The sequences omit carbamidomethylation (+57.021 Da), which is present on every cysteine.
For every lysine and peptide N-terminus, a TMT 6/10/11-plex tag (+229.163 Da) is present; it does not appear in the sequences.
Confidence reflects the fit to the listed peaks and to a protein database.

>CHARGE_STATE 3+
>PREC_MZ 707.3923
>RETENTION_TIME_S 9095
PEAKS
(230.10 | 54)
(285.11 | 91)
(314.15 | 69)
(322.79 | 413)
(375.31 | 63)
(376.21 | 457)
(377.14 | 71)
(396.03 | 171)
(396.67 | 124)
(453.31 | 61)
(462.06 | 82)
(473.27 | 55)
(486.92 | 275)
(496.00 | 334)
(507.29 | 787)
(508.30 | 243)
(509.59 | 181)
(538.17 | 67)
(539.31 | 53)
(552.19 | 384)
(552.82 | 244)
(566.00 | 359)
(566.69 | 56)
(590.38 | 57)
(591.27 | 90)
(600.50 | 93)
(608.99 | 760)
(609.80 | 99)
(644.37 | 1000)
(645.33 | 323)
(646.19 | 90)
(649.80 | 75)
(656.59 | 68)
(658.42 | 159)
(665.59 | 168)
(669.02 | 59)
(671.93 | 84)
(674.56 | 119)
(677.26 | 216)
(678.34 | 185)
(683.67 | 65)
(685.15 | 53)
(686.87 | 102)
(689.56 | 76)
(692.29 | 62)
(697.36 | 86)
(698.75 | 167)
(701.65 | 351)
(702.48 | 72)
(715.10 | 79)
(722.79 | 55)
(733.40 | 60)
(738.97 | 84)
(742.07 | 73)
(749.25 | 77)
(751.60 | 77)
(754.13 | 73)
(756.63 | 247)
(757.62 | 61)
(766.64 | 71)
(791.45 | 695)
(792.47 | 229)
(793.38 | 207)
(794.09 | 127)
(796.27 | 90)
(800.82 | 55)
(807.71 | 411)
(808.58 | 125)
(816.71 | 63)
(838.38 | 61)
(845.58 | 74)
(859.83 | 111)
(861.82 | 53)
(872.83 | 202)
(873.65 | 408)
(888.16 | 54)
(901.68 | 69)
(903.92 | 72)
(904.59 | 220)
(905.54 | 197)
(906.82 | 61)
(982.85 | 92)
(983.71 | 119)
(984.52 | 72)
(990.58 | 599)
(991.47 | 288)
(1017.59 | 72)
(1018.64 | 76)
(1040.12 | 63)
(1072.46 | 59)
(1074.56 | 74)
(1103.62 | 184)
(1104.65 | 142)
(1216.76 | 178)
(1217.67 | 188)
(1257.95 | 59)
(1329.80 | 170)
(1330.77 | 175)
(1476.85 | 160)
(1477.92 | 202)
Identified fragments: y_3++ at 322.79; y_1 at 376.21; y_1 13C at 377.14; b_2 at 462.06; b_7-H2O++ at 486.92; b_7++ at 496.00; y_2 at 507.29; y_2 13C at 508.30; y_6++ at 509.59; b_8++ at 552.19; y_7++ at 566.00; b_3 at 590.38; b_9++ at 608.99; y_3 at 644.37; y_3 13C at 645.33; b_10++ at 665.59; b_4 at 677.26; prec-H2O+++ at 701.65; b_11++ at 738.97; y_4 at 791.45; y_4 13C at 792.47; b_12++ at 807.71; b_13++ at 872.83; y_5 at 904.59; b_7 at 990.58; b_7 13C at 991.47; y_6 at 1017.59; b_8 at 1103.62; b_8 13C at 1104.65; b_9 at 1216.76; b_10 at 1329.80; b_10 13C at 1330.77; b_11 at 1476.85
Peptide call: TMQSPTDILLFHMK
Match confidence: 0.99
Chemical formula: C90[13C]8H160N20[15N]2O25S2; Calculated mass: 2119.1575 Da; Precursor error: -1.2 ppm; Intensity explained: 61%; Backbone bonds with an ion: 10 of 13; Precursor neutral mass: 2119.155 Da; Peptide ends: one end was not made by the enzyme

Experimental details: Taxonomy: Homo sapiens. The digesting enzyme was trypsin. Fragmentation: CID; instrument: Orbitrap Fusion. Expect fragment mass errors of up to 0.5 m/z.